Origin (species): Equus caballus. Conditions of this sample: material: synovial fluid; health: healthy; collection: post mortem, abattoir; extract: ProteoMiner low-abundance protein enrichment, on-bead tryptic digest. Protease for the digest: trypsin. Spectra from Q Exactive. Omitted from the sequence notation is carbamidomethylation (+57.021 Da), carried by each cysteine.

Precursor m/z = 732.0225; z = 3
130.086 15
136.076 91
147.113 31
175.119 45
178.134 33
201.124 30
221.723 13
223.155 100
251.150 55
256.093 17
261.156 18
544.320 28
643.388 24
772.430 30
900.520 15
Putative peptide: HIDSAYSYNNEKEVGQAIR
Match probability: 0.90
Theoretical neutral mass: 2193.0451 Da
Matched intensity: 71%
Source protein: Aldo-keto reductase family 1 member C23-like protein (PGFS, Q6W8P9)
Residues: 48-66
Residues the ladder does not order: H1-I2, D3-E11, G15-I18
Labelled peaks:
- 136.076: immonium Y
- 175.119: y1
- 223.155: a2
- 251.150: b2
- 544.320: y5
- 643.388: y6
- 772.430: y7
- 900.520: y8